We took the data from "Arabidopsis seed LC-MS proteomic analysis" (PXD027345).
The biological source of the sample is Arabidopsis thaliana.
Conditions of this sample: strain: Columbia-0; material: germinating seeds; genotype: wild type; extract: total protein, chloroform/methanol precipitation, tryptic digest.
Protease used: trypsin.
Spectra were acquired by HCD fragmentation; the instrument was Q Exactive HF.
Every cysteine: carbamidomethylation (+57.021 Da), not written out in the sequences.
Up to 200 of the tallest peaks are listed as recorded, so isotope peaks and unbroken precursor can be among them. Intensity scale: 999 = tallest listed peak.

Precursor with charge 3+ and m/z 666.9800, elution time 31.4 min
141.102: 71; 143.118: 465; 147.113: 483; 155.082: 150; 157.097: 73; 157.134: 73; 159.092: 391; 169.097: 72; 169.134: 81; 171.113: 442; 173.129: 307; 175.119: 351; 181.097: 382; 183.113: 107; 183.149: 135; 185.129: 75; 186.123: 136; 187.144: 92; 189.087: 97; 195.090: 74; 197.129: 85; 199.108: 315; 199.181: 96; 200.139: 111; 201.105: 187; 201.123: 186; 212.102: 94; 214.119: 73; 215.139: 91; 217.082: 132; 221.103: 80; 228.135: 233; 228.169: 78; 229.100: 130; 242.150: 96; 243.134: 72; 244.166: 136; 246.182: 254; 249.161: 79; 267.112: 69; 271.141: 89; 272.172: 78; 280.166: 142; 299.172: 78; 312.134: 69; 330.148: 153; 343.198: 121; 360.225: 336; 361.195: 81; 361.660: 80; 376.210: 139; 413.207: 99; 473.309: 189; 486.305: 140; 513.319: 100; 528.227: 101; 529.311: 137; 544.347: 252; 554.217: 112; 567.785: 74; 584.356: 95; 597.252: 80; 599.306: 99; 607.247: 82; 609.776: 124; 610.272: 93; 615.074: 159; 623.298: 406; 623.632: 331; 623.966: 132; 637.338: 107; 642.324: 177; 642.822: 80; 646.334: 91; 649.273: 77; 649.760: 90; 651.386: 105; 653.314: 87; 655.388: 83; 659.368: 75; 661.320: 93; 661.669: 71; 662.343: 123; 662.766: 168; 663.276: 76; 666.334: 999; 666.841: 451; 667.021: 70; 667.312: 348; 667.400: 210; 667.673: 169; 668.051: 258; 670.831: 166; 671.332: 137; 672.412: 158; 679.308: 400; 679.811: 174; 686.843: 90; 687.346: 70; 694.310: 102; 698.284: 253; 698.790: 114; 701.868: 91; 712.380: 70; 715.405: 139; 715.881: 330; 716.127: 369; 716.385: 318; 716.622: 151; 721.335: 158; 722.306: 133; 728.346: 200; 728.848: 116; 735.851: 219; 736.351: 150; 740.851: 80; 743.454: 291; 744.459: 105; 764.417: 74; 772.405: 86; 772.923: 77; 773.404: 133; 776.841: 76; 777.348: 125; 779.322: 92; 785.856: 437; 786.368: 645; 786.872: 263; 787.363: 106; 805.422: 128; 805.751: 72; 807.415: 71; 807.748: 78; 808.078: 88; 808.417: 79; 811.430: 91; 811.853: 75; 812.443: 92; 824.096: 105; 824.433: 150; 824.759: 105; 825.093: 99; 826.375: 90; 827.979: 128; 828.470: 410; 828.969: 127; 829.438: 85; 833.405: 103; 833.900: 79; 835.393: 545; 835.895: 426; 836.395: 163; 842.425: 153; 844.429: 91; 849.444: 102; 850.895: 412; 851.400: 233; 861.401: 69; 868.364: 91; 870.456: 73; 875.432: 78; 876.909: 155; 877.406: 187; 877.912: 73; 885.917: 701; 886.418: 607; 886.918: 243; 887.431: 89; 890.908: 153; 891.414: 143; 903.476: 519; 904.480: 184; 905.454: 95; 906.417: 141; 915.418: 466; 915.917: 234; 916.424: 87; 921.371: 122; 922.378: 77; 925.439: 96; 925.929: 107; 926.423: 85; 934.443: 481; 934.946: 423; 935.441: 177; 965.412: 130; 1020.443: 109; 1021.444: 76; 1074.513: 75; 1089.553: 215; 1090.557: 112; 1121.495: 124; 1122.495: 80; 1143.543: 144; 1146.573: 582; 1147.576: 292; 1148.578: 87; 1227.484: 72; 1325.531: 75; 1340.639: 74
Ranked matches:
- MPTVDDGHGWCAQALNVK, probability 0.99
Modifications: only the fixed ones
Chemical formula: C85H131N25O27S2
Calculated monoisotopic mass: 1997.9088 Da
Precursor mass error: +4.7 ppm
Cleavages seen: 15 of 17
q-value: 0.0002
Neutral mass: 1997.918 Da
Residues the ladder does not order: C11-Q13
Identified fragments: y(1) = 147.113, y(2) = 246.182, y(3) = 360.225, y(4) = 473.309, y(5) = 544.347, y(8) = 903.476, y(9) = 1089.553, y(10) = 1146.573, y(11)(2+) = 642.324, y(12)(2+) = 670.831, y(13)(2+) = 728.346, y(14)(2+) = 785.856, y(15)(2+) = 835.393, y(16)(2+) = 885.917, y(17)(2+) = 934.443, y(17)(3+) = 623.298, b(2) = 229.100, b(3) = 330.148, y(2)-H2O = 228.169, y(3)-NH3 = 343.198, y(14)-NH3(2+) = 777.348, y(16)-H2O(2+) = 876.909, y(16)-NH3(2+) = 877.406, y(17)-H2O(2+) = 925.439, y(17)-NH3(2+) = 925.929, b(7)-H2O = 698.284, b(16)-H2O(2+) = 868.364, a(2) = 201.105, int AQA = 271.141, int ALN = 299.172, int PTVD = 413.207, int PTVDD = 528.227, immonium W = 159.092, y(17)(3+) isotope = 623.632, y(17)(3+) 2nd isotope = 623.966, y(11)(2+) isotope = 642.822, y(12)(2+) isotope = 671.332, y(13)(2+) isotope = 728.848, y(15)(2+) isotope = 835.895, y(15)(2+) 2nd isotope = 836.395, y(16)-NH3(2+) isotope = 877.912, y(16)(2+) isotope = 886.418, y(16)(2+) 2nd isotope = 886.918, y(8) isotope = 904.480, y(17)-NH3(2+) isotope = 926.423, y(17)(2+) isotope = 934.946, y(17)(2+) 2nd isotope = 935.441, y(9) isotope = 1090.557, y(10) isotope = 1147.576, y(10) 2nd isotope = 1148.578